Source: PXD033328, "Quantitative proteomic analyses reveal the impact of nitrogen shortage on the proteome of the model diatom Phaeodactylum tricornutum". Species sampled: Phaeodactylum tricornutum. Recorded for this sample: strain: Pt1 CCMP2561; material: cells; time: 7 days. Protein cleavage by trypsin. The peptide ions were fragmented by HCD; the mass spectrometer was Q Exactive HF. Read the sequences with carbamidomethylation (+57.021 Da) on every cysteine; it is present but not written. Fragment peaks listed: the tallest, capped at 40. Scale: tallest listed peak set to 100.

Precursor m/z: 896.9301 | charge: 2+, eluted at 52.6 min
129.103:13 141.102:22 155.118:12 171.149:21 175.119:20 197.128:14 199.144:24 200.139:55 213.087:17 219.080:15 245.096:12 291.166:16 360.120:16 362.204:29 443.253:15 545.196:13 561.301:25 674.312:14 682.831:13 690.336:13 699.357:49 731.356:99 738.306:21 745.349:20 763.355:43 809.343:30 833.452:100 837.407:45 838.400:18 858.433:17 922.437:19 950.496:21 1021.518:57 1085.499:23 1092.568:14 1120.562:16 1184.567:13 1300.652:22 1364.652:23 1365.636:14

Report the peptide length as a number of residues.
17 residues in total.

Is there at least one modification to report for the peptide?
Yes, it has oxidation on M5.

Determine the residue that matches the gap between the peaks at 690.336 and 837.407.
The separation is 147.071, consistent with phenylalanine (F) at residue mass 147.068.

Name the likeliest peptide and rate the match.
  NLPDM(+15.99)NAAIFEAQAGSK 99%

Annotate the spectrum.
291.166	y3
362.204	y4
561.301	y6
690.336	y7
837.407	y8
950.496	y9
1021.518	y10
1092.568	y11
129.103	y1-H2O
1085.499	b10-H2O
200.139	a2
360.120	int(PDM(+15.99))

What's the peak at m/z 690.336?
The annotation at m/z 690.336 is y7, which stands for the last 7 residues (EAQAGSK), charge 1+.

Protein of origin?
ACT domain-containing protein (PTTT1_LOCUS29619, A0A8J9SPJ5), residues 78 to 94.

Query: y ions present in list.
y3, y4, y6, y7, y8, y9, y10 and y11.

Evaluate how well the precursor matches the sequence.
Calculated m/z 896.9304 implies an error of -0.3 ppm.